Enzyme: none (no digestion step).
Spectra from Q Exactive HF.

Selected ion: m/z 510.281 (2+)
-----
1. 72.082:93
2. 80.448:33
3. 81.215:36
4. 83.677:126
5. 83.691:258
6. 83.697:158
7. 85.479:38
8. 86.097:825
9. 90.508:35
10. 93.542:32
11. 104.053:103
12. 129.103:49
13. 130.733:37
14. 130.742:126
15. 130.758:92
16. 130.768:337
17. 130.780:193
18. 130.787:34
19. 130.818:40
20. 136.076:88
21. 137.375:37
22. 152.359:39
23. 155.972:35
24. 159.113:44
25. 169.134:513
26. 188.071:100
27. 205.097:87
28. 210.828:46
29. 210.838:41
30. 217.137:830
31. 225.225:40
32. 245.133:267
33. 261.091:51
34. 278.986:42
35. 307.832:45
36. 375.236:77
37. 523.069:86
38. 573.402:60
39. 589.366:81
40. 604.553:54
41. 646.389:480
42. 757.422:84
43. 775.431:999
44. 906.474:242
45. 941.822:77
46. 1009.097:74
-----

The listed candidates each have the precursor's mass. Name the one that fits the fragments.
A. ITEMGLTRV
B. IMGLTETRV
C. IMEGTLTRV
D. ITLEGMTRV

C. A count of matched b and y ions gives 2 for A, 4 for B, 6 for C and 2 for D.

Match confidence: 99%
Ion assignments:
imm V	72.082
imm L/I	86.097
imm M	104.053
a2	217.137
b2	245.133
int ME	261.091
y3	375.236
y5	589.366
y6	646.389
y7-H2O	757.422
y7	775.431
y8	906.474